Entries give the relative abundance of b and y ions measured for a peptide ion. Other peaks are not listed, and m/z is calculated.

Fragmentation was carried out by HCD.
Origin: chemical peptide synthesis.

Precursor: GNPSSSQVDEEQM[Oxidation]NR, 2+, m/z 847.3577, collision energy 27
172.072 = 21 = b2
175.119 = 12 = y1
269.124 = 20 = b3
289.162 = 29 = y2
356.156 = 32 = b4
436.197 = 30 = y3
443.188 = 13 = b5
530.221 = 17 = b6
564.256 = 43 = y4
658.279 = 29 = b7
693.298 = 53 = y5
757.348 = 41 = b8
761.826 = 1000 = y13²⁺
822.341 = 71 = y6
937.368 = 214 = y7
1036.436 = 144 = y8
1164.495 = 76 = y9
1251.527 = 126 = y10
1338.559 = 111 = y11
1425.591 = 39 = y12
1522.644 = 22 = y13

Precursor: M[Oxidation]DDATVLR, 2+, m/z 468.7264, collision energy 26
175.119 = 298 = y1
244.663 = 17 = y4²⁺
263.070 = 502 = b2
288.203 = 438 = y2
378.097 = 354 = b3
387.271 = 532 = y3
395.209 = 65 = y7²⁺
449.134 = 104 = b4
488.319 = 896 = y4
550.181 = 19 = b5
559.356 = 888 = y5
674.383 = 1000 = y6
789.410 = 767 = y7

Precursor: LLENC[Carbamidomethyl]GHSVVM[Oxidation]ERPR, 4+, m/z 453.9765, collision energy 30
175.119 = 116 = y1
214.640 = 61 = y3²⁺
227.175 = 260 = b2
272.172 = 67 = y2
376.198 = 118 = y9³⁺
395.205 = 54 = y10³⁺
402.213 = 62 = y6²⁺
428.273 = 42 = y3
448.548 = 327 = y11³⁺
451.747 = 78 = y7²⁺
486.563 = 691 = y12³⁺
495.263 = 459 = y8²⁺
529.577 = 1000 = y13³⁺
555.274 = 78 = b10²⁺
563.793 = 244 = y9²⁺
567.272 = 801 = y14³⁺
592.304 = 631 = y10²⁺
672.319 = 393 = y11²⁺
729.340 = 464 = y12²⁺
793.862 = 128 = y13²⁺

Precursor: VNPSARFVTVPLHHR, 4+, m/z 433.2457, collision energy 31
156.593 = 6 = y2²⁺
175.119 = 170 = y1
214.119 = 198 = b2
225.122 = 151 = y3²⁺
281.664 = 32 = y4²⁺
312.178 = 163 = y2
330.190 = 731 = y5²⁺
379.725 = 45 = y6²⁺
386.709 = 8 = b7²⁺
398.203 = 9 = b4
421.247 = 26 = y10³⁺
430.248 = 57 = y7²⁺
444.926 = 14 = y11³⁺
449.237 = 347 = y3
473.937 = 74 = y12³⁺
506.288 = 308 = y13³⁺
519.288 = 27 = b14³⁺
544.302 = 13 = y14³⁺
553.317 = 10 = y9²⁺
562.321 = 155 = y4
631.367 = 11 = y10²⁺
641.369 = 20 = b12²⁺
659.374 = 1000 = y5
666.886 = 38 = y11²⁺
710.402 = 141 = y12²⁺
758.442 = 34 = y6
758.928 = 11 = y13²⁺
859.490 = 111 = y7
972.526 = 25 = b9

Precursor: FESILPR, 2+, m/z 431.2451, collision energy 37
175.119 = 167 = y1
272.172 = 326 = y2
277.118 = 153 = b2
364.150 = 25 = b3
385.256 = 192 = y3
498.340 = 131 = y4
585.372 = 1000 = y5
714.414 = 256 = y6

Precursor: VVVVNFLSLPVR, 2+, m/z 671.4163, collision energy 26
175.119 = 62 = y1
199.144 = 1000 = b2
274.187 = 12 = y2
298.213 = 769 = b3
371.240 = 506 = y3
397.281 = 156 = b4
416.258 = 9 = y7²⁺
473.279 = 39 = y8²⁺
484.324 = 227 = y4
511.324 = 70 = b5
522.814 = 41 = y9²⁺
571.356 = 570 = y5
572.348 = 184 = y10²⁺
621.882 = 28 = y11²⁺
658.392 = 112 = b6
684.440 = 531 = y6
771.476 = 48 = b7
831.509 = 346 = y7
858.508 = 21 = b8
945.552 = 867 = y8
971.592 = 14 = b9
1044.620 = 583 = y9
1143.688 = 494 = y10
1242.757 = 11 = y11

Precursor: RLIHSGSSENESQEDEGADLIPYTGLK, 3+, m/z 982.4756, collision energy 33
147.113 = 72 = y1
260.197 = 24 = y2
270.192 = 49 = b2
304.187 = 15 = b5²⁺
317.218 = 137 = y3
376.214 = 34 = b7²⁺
383.277 = 160 = b3
418.266 = 246 = y4
419.730 = 24 = b8²⁺
484.251 = 43 = b9²⁺
520.335 = 198 = b4
541.273 = 145 = b10²⁺
581.329 = 56 = y5
605.794 = 153 = b11²⁺
607.367 = 90 = b5
649.310 = 64 = b12²⁺
664.389 = 53 = b6
678.382 = 1000 = y6
713.339 = 48 = b13²⁺
751.421 = 46 = b7
777.861 = 33 = b14²⁺
791.466 = 81 = y7
835.374 = 88 = b15²⁺
838.453 = 22 = b8
899.896 = 34 = b16²⁺
904.550 = 44 = y8
928.406 = 29 = b17²⁺
967.496 = 131 = b9
1019.577 = 69 = y9
1021.438 = 66 = b19²⁺
1081.538 = 66 = b10
1090.614 = 36 = y10
1147.636 = 65 = y11
1210.581 = 108 = b11
1276.678 = 19 = y12
1297.613 = 41 = b12
1391.705 = 16 = y13
1425.672 = 15 = b13

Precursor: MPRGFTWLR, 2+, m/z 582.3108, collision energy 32
175.119 = 1000 = y1
288.203 = 149 = y2
385.202 = 112 = b3
468.264 = 163 = y7²⁺
516.791 = 120 = y8²⁺
575.330 = 58 = y4
690.339 = 142 = b6
722.398 = 55 = y5
779.420 = 279 = y6
876.419 = 233 = b7
989.503 = 345 = b8

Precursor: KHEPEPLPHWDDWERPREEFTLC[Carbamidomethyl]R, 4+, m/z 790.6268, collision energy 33
175.119 = 374 = y1
266.161 = 218 = b2
395.204 = 239 = b3
455.235 = 54 = y10³⁺
560.275 = 114 = y12³⁺
598.618 = 70 = y13³⁺
604.298 = 108 = y9²⁺
682.349 = 103 = y10²⁺
696.350 = 59 = y5
777.024 = 339 = y17³⁺
839.910 = 203 = y12²⁺
847.069 = 566 = y19³⁺
897.423 = 199 = y13²⁺
922.435 = 1000 = y21³⁺
954.435 = 87 = y7
954.937 = 87 = y14²⁺
965.449 = 205 = y22³⁺
1165.032 = 100 = y17²⁺

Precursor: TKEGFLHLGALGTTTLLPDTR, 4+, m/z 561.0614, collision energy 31
175.119 = 22 = y1
230.150 = 58 = b2
244.627 = 280 = y4²⁺
276.167 = 651 = y2
301.169 = 54 = y5²⁺
359.193 = 23 = b3
391.194 = 56 = y3
407.216 = 19 = b7²⁺
408.235 = 5 = y7²⁺
408.896 = 3 = b12³⁺
416.214 = 4 = b4
442.579 = 6 = b13³⁺
463.758 = 11 = b8²⁺
488.246 = 1000 = y4
492.269 = 44 = b9²⁺
527.788 = 38 = b10²⁺
563.282 = 10 = b5
584.330 = 53 = b11²⁺
585.333 = 9 = b17³⁺
601.330 = 266 = y5
612.840 = 76 = b12²⁺
628.351 = 5 = y18³⁺
663.364 = 80 = b13²⁺
671.365 = 4 = y19³⁺
676.366 = 18 = b6
713.888 = 47 = b14²⁺
714.414 = 135 = y6
764.412 = 111 = b15²⁺
813.425 = 20 = b7
815.462 = 38 = y7
820.954 = 51 = b16²⁺
916.510 = 5 = y8
926.509 = 13 = b8
983.531 = 3 = b9
983.536 = 3 = b19²⁺
1054.568 = 8 = b10
1167.652 = 13 = b11
1224.674 = 6 = b12
1325.721 = 5 = b13